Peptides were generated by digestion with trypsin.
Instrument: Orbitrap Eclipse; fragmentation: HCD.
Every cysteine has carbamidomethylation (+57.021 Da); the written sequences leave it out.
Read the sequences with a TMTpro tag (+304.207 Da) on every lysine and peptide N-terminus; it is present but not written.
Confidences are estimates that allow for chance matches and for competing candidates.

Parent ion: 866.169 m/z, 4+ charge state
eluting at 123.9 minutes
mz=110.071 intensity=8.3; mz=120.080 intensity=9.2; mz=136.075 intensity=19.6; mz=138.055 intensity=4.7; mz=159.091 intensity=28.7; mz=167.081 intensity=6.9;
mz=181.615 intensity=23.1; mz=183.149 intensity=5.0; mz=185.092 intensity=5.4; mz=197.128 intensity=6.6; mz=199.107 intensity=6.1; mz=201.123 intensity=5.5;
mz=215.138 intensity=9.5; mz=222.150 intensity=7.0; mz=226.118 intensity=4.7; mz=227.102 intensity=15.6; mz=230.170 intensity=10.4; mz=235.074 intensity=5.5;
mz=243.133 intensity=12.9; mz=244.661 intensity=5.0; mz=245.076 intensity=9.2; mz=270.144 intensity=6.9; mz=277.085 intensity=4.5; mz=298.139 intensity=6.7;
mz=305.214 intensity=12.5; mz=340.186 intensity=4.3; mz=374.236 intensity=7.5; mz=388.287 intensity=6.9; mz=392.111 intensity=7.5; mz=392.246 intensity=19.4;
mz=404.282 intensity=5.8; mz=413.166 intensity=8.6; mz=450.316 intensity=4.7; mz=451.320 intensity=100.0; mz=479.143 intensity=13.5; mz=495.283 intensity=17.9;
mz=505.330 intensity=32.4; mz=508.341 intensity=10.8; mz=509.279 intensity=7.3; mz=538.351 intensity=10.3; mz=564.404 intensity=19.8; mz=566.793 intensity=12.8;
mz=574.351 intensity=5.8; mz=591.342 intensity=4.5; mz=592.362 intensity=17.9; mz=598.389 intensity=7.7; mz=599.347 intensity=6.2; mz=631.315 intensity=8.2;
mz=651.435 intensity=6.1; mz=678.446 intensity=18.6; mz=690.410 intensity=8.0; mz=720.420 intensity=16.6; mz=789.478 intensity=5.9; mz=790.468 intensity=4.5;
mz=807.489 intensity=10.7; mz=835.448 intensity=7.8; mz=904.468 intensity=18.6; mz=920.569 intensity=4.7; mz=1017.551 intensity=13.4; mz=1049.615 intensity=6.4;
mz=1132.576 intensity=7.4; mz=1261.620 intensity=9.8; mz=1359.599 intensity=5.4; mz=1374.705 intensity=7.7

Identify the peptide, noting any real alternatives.
SISQDS(+79.97)LDELSM(+15.99)EDYWIELENIK
Confidence: confident, 99%

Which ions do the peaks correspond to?
m/z 136.075: immonium Y
m/z 159.091: immonium W
m/z 201.123: int. IS
m/z 215.138: int. EL-CO
m/z 235.074: int. SM(+15.99)
m/z 243.133: int. EL
m/z 245.076: int. DE
m/z 277.085: int. M(+15.99)E
m/z 305.214: cleaved tag
m/z 392.111: int. M(+15.99)ED
m/z 392.246: b1
m/z 451.320: y1
m/z 479.143: int. SM(+15.99)ED
m/z 505.330: b2
m/z 564.404: y2
m/z 574.351: b3-H2O
m/z 592.362: b3
m/z 678.446: y3
m/z 720.420: b4
m/z 789.478: y4-H2O
m/z 790.468: y4-NH3
m/z 807.489: y4
m/z 835.448: b5
m/z 904.468: b6-H3PO4
m/z 920.569: y5
m/z 1017.551: b7-H3PO4
m/z 1049.615: y6
m/z 1132.576: b8-H3PO4
m/z 1261.620: b9-H3PO4
m/z 1359.599: b9
m/z 1374.705: b10-H3PO4

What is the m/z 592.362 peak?
Ion: b3. m/z: 592.362. Corresponds to the first 3 residues (SIS), charge 1+.

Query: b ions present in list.
b1, b2, b3, b4, b5 and b9.